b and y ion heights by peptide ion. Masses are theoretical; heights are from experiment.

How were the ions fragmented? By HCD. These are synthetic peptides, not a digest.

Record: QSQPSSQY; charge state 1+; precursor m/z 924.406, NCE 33
```
  216.098,40 (b2)
  310.140,11 (y2)
  344.156,22 (b3)
  397.172,11 (y3)
  484.204,4 (y4)
  528.241,5 (b5)
  581.257,100 (y5)
  615.273,3 (b6)
  709.315,5 (y6)
  743.332,4 (b7)
```

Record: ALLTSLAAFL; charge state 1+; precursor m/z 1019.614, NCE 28
```
  185.128,40 (b2)
  279.170,28 (y2)
  298.213,60 (b3)
  399.260,49 (b4)
  486.292,84 (b5)
  534.329,18 (y5)
  599.376,79 (b6)
  670.413,100 (b7)
  741.451,94 (b8)
```

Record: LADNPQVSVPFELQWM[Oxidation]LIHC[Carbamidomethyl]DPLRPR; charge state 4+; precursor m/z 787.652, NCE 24
```
  185.128,14 (b2)
  300.155,9 (b3)
  319.708,19 (y5^2)
  414.198,26 (b4)
  457.237,1 (y7^2)
  511.251,5 (b5)
  525.767,4 (y8^2)
  537.275,2 (y12^3)
  579.961,1 (y13^3)
  582.309,2 (y9^2)
  617.655,4 (y14^3)
  638.410,6 (y5)
  638.851,4 (y10^2)
  639.310,5 (b6)
  712.368,7 (y11^2)
  738.378,10 (b7)
  742.043,100 (y17^3)
  775.066,12 (y18^3)
  804.077,22 (y19^3)
  805.408,21 (y12^2)
  825.410,4 (b8)
  837.100,7 (y20^3)
  869.437,9 (y13^2)
  879.786,2 (y21^3)
  912.137,42 (y22^3)
  913.467,21 (y7)
  924.479,6 (b9)
  925.979,5 (y14^2)
  950.151,1 (y23^3)
  990.501,4 (y15^2)
  1064.035,4 (y16^2)
  1112.561,37 (y17^2)
  1162.096,2 (y18^2)
  1205.612,9 (y19^2)
  1255.146,5 (y20^2)
```

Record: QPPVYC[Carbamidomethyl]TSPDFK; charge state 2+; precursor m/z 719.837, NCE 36
```
  147.113,24 (y1)
  226.119,3 (b2)
  294.181,98 (y2)
  409.208,11 (y3)
  506.261,100 (y4)
  593.293,39 (y5)
  607.282,5 (y10^2)
  655.808,5 (y11^2)
  694.341,29 (y6)
  854.371,50 (y7)
  1017.435,59 (y8)
  1116.503,12 (y9)
  1213.556,45 (y10)
```